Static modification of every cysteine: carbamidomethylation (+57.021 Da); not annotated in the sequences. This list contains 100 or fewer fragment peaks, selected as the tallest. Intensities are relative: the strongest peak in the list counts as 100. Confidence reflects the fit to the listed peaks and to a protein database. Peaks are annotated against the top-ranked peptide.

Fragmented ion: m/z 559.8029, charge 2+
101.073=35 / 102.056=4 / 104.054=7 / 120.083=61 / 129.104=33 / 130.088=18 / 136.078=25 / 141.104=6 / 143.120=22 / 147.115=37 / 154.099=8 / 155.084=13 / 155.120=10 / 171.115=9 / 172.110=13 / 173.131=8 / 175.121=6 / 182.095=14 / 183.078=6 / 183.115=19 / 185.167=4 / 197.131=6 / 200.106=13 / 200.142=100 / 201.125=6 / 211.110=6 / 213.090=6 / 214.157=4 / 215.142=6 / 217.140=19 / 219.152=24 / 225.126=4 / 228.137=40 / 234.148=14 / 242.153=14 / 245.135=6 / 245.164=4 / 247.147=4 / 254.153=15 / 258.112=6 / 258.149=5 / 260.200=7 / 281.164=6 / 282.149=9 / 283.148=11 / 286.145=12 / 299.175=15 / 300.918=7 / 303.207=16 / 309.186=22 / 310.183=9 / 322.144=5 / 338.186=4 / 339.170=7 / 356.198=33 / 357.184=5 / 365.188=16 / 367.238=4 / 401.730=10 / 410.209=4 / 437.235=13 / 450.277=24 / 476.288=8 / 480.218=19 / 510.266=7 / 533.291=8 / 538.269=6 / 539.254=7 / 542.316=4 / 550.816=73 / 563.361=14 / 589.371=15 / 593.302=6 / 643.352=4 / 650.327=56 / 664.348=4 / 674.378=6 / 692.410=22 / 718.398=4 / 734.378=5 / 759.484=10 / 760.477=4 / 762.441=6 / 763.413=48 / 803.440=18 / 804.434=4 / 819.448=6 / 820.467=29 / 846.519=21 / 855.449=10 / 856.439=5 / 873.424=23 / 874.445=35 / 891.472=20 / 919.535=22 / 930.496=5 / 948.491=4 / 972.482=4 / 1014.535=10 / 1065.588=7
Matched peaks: imm(Q) at 101.073 | imm(M) at 104.054 | y1-H2O at 129.104 | y1-NH3 at 130.088 | y1 at 147.115 | a2 at 200.142 | b2-NH3 at 211.110 | b2 at 228.137 | y2 at 234.148 | GID internal at 286.145 | b3-H2O at 338.186 | b3-NH3 at 339.170 | b3 at 356.198 | y3 at 365.188 | y8-H2O++ at 437.235 | y4 at 480.218 | y5 at 593.302 | y6 at 650.327 | y7 at 763.413 | y8-NH3 at 874.445 | y8 at 891.472
Hits:
  NLQIGIDMSK - 0.99
Modifications: none
Elemental formula: C47H83N13O16S
Monoisotopic mass: 1117.5801 Da
Explained intensity: 38%
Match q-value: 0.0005
Protein: Glycoside hydrolase family 38 C-terminal domain-containing protein (RAK27_00150, A0AAW9JTP4)
Protein's organism: Carnobacterium maltaromaticum
Neutral mass: 1117.591 Da
Residues the ladder does not order: N1-L2
Another precursor seems to contribute: QAVQEIFGVK (2+, m/z 559.82): b2 at 200.106 | b3 at 299.175 | y3 at 303.207 | y4 at 450.277 | y5 at 563.361 | y6 at 692.410 | y7 at 820.467 | y8 at 919.535

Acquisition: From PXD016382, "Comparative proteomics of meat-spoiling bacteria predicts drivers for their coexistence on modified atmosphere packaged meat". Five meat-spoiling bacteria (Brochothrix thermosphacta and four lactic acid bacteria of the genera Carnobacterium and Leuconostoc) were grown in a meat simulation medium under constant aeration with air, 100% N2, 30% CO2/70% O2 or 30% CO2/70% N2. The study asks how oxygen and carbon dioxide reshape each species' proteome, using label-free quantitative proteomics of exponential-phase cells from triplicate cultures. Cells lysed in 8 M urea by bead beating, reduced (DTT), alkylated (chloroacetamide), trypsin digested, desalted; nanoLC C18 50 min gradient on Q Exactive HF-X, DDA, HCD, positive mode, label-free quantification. Sample details: material: bacterial cells; medium: meat simulation medium; time: exponential growth phase. Protease: trypsin. Instrument used: Q Exactive HF-X. Fragmentation used: HCD.